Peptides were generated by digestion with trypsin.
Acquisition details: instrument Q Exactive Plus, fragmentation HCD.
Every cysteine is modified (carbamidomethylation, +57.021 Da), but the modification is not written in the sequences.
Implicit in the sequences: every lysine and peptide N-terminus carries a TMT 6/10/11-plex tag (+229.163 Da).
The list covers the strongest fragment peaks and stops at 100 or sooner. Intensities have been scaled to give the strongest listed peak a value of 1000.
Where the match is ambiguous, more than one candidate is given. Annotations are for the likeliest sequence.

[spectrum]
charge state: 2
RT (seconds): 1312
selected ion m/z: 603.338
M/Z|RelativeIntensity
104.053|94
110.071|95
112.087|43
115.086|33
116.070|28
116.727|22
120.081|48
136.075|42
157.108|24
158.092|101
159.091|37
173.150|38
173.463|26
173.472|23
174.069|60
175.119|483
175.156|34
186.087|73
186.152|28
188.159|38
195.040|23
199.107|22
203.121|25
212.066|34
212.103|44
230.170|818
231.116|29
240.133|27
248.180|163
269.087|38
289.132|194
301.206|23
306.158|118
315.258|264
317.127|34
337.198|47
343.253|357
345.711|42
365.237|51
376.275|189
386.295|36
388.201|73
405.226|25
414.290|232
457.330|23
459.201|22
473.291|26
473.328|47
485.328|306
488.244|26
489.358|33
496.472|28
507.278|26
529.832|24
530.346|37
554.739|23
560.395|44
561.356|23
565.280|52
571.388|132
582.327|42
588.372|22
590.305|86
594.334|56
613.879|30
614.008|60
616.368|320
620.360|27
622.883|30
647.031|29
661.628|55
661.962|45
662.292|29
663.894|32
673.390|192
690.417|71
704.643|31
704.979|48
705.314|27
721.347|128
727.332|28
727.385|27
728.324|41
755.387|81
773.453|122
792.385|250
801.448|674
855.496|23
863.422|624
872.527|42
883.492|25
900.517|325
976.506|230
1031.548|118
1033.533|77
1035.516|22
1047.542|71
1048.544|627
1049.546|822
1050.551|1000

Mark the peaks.
- 230.170: whole tag
- 801.448: b6
- 863.422: y8
- 175.119: y1
- 343.253: b1
- 900.517: b7
- 616.368: b4
- 485.328: b3
- 315.258: a1
- 792.385: y7
- 414.290: b2
- 289.132: y2-NH3
- 673.390: b5
- 721.347: y6
- 773.453: a6
- 306.158: y2
- 1031.548: b8
- 158.092: y1-NH3
- 104.053: immonium M
- 590.305: y5
- 388.201: y3-NH3
- 186.087: internal GQ
- 594.334: precursor-H2O^2+
- 112.087: immonium R-NH3
- 872.527: a7
- 386.295: a2
- 317.127: internal MGQ
- 231.116: internal VM
- 405.226: y3
- 203.121: internal VM-CO
- 883.492: b7-NH3
- 157.108: y1-H2O
- 457.330: a3
- 588.372: a4

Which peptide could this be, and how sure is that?
- LAAMGQVMR [99%]

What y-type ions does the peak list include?
y1, y2, y3, y5, y6, y7 and y8.

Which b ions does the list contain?
b1, b2, b3, b4, b5, b6, b7 and b8.